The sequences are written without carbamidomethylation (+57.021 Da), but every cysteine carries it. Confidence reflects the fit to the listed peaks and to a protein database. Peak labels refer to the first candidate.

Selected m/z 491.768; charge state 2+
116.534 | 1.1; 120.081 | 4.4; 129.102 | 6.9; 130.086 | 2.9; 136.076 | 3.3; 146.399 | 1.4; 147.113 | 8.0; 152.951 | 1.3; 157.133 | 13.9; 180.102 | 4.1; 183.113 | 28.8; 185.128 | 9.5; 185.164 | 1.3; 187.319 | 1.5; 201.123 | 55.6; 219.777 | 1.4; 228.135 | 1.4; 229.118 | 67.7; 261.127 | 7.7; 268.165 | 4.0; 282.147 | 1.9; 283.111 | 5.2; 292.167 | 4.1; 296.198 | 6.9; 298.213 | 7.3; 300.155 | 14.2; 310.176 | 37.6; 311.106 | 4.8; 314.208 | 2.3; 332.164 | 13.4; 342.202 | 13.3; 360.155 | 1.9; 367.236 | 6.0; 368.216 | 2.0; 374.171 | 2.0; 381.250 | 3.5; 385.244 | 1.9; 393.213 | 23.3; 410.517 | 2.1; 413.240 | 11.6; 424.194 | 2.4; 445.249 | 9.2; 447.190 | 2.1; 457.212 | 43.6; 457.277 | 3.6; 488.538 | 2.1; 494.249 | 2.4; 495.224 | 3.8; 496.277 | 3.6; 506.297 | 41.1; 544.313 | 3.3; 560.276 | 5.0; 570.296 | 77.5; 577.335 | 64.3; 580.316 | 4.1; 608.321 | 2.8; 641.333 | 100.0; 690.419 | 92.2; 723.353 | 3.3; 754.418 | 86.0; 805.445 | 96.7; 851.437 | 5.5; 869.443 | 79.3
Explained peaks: y1 +K at 147.113, y2 +Y at 310.176, y3 +M[Oxidation] at 457.212, y4 +L at 570.296, y5 +A at 641.333, y6 +L at 754.418, y7 +D at 869.443, b2 +LD at 229.118, b3 +L at 342.202, b4 +A at 413.240, y1-H2O at 129.102, y1-NH3 at 130.086, y2-H2O at 292.167, y3-CH4SO at 393.213, y4-CH4SO at 506.297, y5-CH4SO at 577.335, y6-CH4SO at 690.419, y7-CH4SO at 805.445, y7-H2O at 851.437, a2 at 201.123, a3 at 314.208, a4 at 385.244, LA-CO internal at 157.133, LA internal at 185.128, LM[Oxidation] internal at 261.127, M[Oxidation]Y-CO internal at 283.111, LAL internal at 298.213, DLA internal at 300.155, M[Oxidation]Y internal at 311.106, ALM[Oxidation] internal at 332.164, LALM[Oxidation] internal at 445.249, ALM[Oxidation]Y internal at 495.224, imm(Y) at 136.076
Best match: LDLALM[Oxidation]YK
Probability correct: 99%
Other possibilities: none in contention
PTMs: oxidation on M6
Share of listed intensity explained: 90%
Bond coverage: 7 of 7
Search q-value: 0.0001
Observed mass: 981.521 Da
Residues the ladder does not order: none

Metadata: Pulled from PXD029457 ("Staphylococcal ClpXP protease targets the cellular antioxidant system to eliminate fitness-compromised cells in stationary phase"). The biological material was derived from Staphylococcus aureus. Enzyme: trypsin. These spectra were measured on Orbitrap Fusion Lumos.